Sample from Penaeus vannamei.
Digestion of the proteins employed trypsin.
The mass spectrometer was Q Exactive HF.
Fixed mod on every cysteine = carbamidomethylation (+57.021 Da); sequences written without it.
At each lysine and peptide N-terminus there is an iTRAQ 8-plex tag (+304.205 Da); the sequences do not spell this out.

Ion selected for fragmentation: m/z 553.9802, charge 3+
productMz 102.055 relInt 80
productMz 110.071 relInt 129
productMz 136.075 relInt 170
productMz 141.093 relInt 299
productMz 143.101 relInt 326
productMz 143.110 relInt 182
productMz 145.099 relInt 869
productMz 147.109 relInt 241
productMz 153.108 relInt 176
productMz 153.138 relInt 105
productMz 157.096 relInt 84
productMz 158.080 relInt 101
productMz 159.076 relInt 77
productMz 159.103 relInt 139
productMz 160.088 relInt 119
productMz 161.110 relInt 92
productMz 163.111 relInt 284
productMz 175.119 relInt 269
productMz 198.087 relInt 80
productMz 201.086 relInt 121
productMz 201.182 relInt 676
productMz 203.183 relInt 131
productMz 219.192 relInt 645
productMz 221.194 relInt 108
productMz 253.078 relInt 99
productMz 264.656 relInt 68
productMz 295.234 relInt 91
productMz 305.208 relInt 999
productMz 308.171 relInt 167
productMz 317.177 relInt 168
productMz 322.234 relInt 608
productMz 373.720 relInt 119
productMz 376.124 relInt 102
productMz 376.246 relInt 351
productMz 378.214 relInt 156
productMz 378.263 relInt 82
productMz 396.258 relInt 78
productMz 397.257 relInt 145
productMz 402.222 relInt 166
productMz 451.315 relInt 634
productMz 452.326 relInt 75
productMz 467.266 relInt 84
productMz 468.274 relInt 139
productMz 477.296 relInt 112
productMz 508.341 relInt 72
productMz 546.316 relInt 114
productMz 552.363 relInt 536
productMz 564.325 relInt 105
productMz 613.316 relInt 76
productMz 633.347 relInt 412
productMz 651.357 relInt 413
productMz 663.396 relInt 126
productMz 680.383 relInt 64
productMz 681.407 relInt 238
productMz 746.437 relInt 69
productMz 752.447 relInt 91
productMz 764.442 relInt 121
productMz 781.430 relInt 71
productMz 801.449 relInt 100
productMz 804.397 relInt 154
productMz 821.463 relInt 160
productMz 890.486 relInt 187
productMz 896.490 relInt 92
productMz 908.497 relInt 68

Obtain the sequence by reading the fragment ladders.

The precursor's neutral mass is 1658.919 Da, given m/z 553.9802 and charge 3+.

The y ions, taken from the C-terminus, build up from water plus a proton (19.018):
y1 451.315: +432.297 = K(+304.21)
y2 552.363: +101.048 = T
y3 681.407: +129.044 = E
y4 752.447: +71.040 = A
y6 896.490: +144.043 = a gap consistent with G + S
MH+ exceeds the last y ion by 763.44, corresponding to a stretch that the mass alone does not identify

b series, N-terminal end first, starting from the mass of a proton (1.007):
b1 376.246: +375.239 = A with the terminal +304.21
b2 477.296: +101.050 = T
b3 564.325: +87.029 = S
b4 651.357: +87.032 = S
b5 764.442: +113.085 = L/I
b6 821.463: +57.021 = G
b7 908.497: +87.034 = S

matched_peptide = ATSSLGSAETK; calculated_mass = 1658.930 Da. The mass differences alone cannot distinguish L from I.

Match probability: 99%
Marked peaks: 102.055 Imm-E, 376.246 b(1), 451.315 y(1), 477.296 b(2), 546.316 b(3)-H2O, 552.363 y(2), 564.325 b(3), 633.347 b(4)-H2O, 651.357 b(4), 663.396 y(3)-H2O, 681.407 y(3), 746.437 b(5)-H2O, 752.447 y(4), 764.442 b(5), 821.463 b(6), 890.486 b(7)-H2O, 896.490 y(6), 908.497 b(7)